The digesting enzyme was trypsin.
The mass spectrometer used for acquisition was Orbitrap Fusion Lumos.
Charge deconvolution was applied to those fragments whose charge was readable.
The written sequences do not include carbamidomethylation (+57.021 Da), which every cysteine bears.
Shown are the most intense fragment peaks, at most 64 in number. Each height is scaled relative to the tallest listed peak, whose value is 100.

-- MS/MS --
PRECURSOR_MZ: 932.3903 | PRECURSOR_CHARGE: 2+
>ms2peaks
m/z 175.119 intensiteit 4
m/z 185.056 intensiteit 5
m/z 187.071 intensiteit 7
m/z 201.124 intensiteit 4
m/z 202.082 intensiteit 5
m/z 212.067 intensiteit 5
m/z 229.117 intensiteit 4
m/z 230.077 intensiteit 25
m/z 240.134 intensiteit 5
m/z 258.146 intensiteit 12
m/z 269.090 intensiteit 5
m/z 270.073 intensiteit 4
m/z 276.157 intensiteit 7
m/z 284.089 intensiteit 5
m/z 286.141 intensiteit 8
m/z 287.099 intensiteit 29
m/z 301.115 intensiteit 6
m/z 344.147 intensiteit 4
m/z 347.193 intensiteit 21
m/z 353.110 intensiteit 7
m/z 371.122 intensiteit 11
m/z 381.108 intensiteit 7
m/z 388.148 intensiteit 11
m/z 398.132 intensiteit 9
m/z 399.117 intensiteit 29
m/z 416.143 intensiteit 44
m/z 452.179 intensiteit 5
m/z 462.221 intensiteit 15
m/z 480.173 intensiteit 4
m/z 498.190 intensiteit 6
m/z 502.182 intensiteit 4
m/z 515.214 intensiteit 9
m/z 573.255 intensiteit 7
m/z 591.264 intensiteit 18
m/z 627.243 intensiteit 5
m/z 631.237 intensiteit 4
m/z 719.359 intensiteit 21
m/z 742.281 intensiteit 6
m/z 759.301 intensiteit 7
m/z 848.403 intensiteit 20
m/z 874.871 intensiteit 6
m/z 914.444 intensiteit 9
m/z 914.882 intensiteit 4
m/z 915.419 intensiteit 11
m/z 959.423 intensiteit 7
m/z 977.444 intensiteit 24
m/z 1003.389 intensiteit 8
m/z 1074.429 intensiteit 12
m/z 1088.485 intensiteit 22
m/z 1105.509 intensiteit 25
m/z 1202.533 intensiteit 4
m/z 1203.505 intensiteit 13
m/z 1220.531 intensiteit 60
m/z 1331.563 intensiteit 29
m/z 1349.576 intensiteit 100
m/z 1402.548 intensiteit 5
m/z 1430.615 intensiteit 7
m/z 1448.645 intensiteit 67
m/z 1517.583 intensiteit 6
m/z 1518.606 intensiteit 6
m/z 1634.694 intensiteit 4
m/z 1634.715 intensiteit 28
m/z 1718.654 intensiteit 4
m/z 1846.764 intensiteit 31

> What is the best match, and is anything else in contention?
DNGEVEDQEEKEDAEK [99%]

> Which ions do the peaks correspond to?
187.071: int(GE) | 201.124: int(EV-CO) | 202.082: a2 | 212.067: b2-H2O | 229.117: int(EV) | 230.077: b2 | 258.146: y2-H2O | 269.090: b3-H2O | 270.073: b3-NH3 | 276.157: y2 | 286.141: int(GEV) | 287.099: b3 | 301.115: int(NGE) | 344.147: int(VED) | 347.193: y3 | 388.148: a4 | 398.132: b4-H2O | 399.117: b4-NH3 | 416.143: b4 | 462.221: y4 | 498.190: b5-NH3 | 502.182: int(EDQE) | 515.214: b5 | 573.255: y5-H2O | 591.264: y5 | 719.359: y6 | 759.301: b13^2+ | 848.403: y7 | 874.871: y15^2+ | 977.444: y8 | 1088.485: y9-NH3 | 1105.509: y9 | 1202.533: y10-H2O | 1203.505: y10-NH3 | 1220.531: y10 | 1331.563: y11-H2O | 1349.576: y11 | 1448.645: y12 | 1517.583: b13 | 1634.694: y14

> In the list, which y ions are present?
y2, y3, y4, y5, y6, y7, y8, y9, y10, y11, y12, y14 and y15.